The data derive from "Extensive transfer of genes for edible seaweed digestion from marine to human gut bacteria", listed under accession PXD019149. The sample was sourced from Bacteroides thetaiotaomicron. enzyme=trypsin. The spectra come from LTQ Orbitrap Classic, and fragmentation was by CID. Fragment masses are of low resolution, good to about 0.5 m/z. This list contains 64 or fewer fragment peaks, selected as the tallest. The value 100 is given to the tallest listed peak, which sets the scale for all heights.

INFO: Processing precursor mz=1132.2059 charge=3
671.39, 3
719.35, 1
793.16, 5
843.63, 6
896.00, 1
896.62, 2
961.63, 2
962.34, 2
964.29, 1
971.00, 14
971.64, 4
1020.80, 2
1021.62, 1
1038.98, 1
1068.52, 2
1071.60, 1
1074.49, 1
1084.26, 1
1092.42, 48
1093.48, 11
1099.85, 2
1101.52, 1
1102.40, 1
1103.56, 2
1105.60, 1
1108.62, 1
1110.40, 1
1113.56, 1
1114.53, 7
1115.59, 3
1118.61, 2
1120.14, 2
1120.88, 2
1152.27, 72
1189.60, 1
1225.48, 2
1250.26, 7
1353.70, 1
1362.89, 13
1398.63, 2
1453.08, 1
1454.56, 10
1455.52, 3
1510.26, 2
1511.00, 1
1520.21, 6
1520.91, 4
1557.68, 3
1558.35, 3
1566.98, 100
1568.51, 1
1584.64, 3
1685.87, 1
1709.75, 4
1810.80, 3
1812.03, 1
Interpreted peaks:
1225.48,y11
1584.64,y14
971.00,y18²⁺
1152.27,y22²⁺
1250.26,y24²⁺
1362.89,y27²⁺
1520.21,y30²⁺
671.39,b8
1092.42,b13
1454.56,b17
1709.75,b20
1810.80,b21
1566.98,b33²⁺
1557.68,b33-H2O²⁺
1093.48,b13 iso1
1455.52,b17 iso1
Candidate: VGAGAPM(+15.99)APGAPVPPPAPSATPDFTM(+15.99)GDAKDDLPF
Match confidence: high, 90%
Mods: oxidation on M7 and oxidation on M26; Molecular formula: C151H228N36O49S2; Calculated mass: 3393.5897 Da; Error: +1.8 ppm; Backbone bonds with an ion: 9 of 34; Species: Bacteroides thetaiotaomicron; Neutral mass: 3393.596 Da